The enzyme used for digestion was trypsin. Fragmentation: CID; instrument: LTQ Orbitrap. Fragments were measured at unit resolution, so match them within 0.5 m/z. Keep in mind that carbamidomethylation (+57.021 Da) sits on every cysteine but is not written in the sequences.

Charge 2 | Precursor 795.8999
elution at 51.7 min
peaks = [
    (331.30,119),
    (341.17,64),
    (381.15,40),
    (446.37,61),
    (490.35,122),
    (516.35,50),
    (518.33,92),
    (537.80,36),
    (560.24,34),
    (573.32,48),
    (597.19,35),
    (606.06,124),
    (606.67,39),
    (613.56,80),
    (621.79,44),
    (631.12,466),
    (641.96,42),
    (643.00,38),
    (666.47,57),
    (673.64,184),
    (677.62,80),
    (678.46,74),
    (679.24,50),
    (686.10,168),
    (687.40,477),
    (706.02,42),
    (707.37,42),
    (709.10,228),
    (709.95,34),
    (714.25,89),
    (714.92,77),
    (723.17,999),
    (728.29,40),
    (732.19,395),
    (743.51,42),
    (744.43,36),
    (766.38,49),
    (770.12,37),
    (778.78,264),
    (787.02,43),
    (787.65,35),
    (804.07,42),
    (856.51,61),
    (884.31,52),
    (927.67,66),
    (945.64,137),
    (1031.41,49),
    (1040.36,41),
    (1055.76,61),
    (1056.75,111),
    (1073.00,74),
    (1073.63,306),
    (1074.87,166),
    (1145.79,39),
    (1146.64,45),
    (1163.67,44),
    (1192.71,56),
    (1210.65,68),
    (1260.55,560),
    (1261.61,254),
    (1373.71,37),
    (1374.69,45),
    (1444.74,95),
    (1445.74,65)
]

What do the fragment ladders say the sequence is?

Converting the precursor at m/z 795.8999 (2+) to neutral mass gives 1589.785 Da.

The y ladder begins at 19.018 (water plus a proton) and is read from the C-terminus:
y(n) 331.30: +312.28 = a gap consistent with R + R
y(n) 446.37: +115.07 = D
y(n) 560.24: +113.87 = N
y(n) 707.37: +147.13 = F
y(n) 1073.63: +366.26 = a gap that this step does not resolve
y(n) 1210.65: +137.02 = H
The last y ion falls 380.14 short of MH+, which corresponds to a gap that this step does not resolve

b series | from N-terminus | start H+ (1.007):
b(n) 381.15: +380.14 = a gap that this step does not resolve
b(n) 518.33: +137.18 = H
b(n) 728.29: +209.96 = a gap that fits L/I + P (order open)
b(n) 1031.41: +303.12 = a gap that fits F + R, or M(+15.99) + R (order open)
b(n) 1260.55: +229.14 = a gap that fits D + N, or K/Q + T (order open)
b(n) 1373.71: +113.16 = L/I
b(n) 1444.74: +71.03 = A
Difference between MH+ less water and the last b ion: 128.04 = K/Q

Given the precursor mass, the b ion at 728.29 and the y ion at 707.37 break bonds that are 156.14 apart: R

That gives <gap 380.14>H<gap 209.96>RFNDLA(K/Q); these steps do not settle the rest. L = Leu or Ile.

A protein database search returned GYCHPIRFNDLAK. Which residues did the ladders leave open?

GYC(+57.02) weighs 380.115, for the gap of 380.14.
PI weighs 210.137, for the gap of 209.96.
Calculated mass 1589.777 Da; observed 1589.785 Da.

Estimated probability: 0.99
Fragment ions: y3 331.30; b3 381.15; y4 446.37; a4 490.35; b4 518.33; y5 560.24; b5-H2O 597.19; y10²⁺ 606.06; b10²⁺ 631.12; y11²⁺ 686.10; b11²⁺ 687.40; y6 707.37; b12²⁺ 723.17; b6 728.29; precursor-H2O²⁺ 787.02; a7 856.51; b8 1031.41; y9 1073.63; y10-H2O 1192.71; y10 1210.65; b10 1260.55; b10 13C 1261.61; b11 1373.71; b12 1444.74; b12 13C 1445.74